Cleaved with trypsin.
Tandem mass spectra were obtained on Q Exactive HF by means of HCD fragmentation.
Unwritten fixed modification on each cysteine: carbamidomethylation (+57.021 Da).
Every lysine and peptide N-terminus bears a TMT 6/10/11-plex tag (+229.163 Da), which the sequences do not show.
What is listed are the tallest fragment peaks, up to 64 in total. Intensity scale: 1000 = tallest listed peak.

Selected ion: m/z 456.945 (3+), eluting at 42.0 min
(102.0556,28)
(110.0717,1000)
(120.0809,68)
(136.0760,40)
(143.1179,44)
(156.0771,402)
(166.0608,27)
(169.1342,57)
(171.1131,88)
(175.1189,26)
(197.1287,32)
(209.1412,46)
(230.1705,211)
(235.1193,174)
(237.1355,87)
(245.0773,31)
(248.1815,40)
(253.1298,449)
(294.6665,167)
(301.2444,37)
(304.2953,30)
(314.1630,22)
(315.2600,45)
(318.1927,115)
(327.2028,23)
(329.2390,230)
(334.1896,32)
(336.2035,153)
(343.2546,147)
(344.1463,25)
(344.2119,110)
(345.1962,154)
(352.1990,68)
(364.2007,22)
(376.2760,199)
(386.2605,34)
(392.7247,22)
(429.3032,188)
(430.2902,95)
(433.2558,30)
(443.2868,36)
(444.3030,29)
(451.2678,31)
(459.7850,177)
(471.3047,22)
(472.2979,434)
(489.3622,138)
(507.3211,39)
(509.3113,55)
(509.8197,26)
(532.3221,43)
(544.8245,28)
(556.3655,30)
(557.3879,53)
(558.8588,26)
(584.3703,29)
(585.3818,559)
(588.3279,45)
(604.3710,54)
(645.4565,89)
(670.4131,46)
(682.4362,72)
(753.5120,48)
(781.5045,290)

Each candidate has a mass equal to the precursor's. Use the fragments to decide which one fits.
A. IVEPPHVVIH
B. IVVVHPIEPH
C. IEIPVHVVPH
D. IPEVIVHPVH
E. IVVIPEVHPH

C fits best.

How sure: almost certain
Labelled peaks:
102.0556  immonium E
110.0717  immonium H
156.0771  y1
169.1342  internal-PV-28
197.1287  internal-PV
209.1412  internal-VH-28
230.1705  intact tag
235.1193  y2-18
237.1355  internal-VH
253.1298  y2
294.6665  y5(2+)
315.2600  a1
334.1896  y3-18
336.2035  internal-VHV
343.2546  b1
352.1990  y3
392.7247  y7(2+)
433.2558  y4-18
444.3030  a2
451.2678  y4
459.7850  b6(2+)
472.2979  b2
532.3221  internal-PVHVV
557.3879  a3
558.8588  b8(2+)
585.3818  b3
588.3279  y5
682.4362  b4
753.5120  a5
781.5045  b5